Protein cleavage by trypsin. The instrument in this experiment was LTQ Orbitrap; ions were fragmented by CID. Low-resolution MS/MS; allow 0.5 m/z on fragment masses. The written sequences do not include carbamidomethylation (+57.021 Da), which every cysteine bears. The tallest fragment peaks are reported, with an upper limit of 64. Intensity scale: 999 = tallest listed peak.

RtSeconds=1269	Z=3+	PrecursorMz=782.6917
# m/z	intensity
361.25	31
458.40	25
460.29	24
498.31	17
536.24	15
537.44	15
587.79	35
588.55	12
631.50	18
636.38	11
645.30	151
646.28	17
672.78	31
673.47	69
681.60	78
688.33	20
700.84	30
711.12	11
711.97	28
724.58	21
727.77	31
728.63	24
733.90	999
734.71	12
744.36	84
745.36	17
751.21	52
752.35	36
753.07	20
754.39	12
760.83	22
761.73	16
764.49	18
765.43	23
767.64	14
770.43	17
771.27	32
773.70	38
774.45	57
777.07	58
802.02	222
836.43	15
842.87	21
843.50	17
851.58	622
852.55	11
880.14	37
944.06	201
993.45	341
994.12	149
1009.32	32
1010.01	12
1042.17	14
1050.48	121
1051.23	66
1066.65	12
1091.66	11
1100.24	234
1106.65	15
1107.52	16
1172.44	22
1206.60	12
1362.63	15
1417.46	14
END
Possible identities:
1. NHEEEMKEFSNQVVGQVNVE [firm]
Elemental formula: C98H152N28O37S | Calculated mass: 2345.0594 Da | Intensity explained: 71% | Observed mass: 2345.053 Da
Assigned peaks: 733.90 -> b19+++ | 851.58 -> b14++ | 993.45 -> b17++ | 1100.24 -> b19++ | 802.02 -> b13++ | 944.06 -> b16++ | 645.30 -> y6 | 1050.48 -> b18++ | 744.36 -> y7 | 587.79 -> b9++ | 1009.32 -> b8-H2O | 361.25 -> y3 | 460.29 -> y4 | 1172.44 -> y11 | 745.36 -> y7 isotope | 646.28 -> y6 isotope